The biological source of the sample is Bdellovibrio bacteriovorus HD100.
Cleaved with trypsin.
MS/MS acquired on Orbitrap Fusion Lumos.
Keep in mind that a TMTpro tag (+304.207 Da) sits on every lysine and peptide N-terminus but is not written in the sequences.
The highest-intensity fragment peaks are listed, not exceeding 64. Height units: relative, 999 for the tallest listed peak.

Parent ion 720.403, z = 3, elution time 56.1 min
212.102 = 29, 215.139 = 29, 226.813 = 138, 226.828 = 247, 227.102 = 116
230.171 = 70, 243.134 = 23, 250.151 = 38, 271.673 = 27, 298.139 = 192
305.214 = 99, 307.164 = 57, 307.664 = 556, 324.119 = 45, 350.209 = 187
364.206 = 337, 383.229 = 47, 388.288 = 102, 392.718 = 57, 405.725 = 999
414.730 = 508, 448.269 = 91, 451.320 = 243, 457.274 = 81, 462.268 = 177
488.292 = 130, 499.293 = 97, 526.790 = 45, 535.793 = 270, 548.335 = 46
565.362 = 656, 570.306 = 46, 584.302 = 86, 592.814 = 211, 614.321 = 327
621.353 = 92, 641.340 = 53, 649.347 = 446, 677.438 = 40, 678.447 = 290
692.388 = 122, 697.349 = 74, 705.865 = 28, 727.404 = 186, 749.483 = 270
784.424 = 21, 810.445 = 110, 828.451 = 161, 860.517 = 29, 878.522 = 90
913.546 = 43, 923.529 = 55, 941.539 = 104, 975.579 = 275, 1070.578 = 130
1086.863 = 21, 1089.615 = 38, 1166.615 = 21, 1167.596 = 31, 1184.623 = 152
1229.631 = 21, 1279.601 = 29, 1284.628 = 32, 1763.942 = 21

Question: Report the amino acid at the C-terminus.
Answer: Lysine, i.e. K.

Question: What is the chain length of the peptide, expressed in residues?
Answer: It has 14 residues.

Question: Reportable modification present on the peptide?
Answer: No reportable modification.

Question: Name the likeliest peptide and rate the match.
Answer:
  GHDITIENPEAINK (99%)

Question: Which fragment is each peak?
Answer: y1 at 451.32, y2 at 565.36, y3 at 678.45, y4 at 749.48, y5 at 878.52, y6 at 975.58, y6++ at 488.29, y7 at 1089.62, b2 at 499.29, b2++ at 250.15, b3 at 614.32, b3++ at 307.66, b4 at 727.40, b4++ at 364.21, b5 at 828.45, b5++ at 414.73, b6 at 941.54, b7 at 1070.58, b7++ at 535.79, b8 at 1184.62, b8++ at 592.81, b9++ at 641.34, b10++ at 705.87, y2-NH3 at 548.34, y5-H2O at 860.52, b5-H2O at 810.45, b5-H2O++ at 405.73, b6-H2O at 923.53, b6-H2O++ at 462.27, b7-H2O++ at 526.79, b8-H2O at 1166.62, b8-NH3 at 1167.60, b8-NH3++ at 584.30, b10-NH3++ at 697.35, a6 at 913.55, int NP at 212.10, int IT at 215.14, int PE at 227.10, int IE at 243.13, int PEA at 298.14, whole tag at 305.21

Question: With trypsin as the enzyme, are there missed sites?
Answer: None.

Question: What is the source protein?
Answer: 3-phosphoshikimate 1-carboxyvinyltransferase (aroA, Q6MHP5), residues 368 to 381.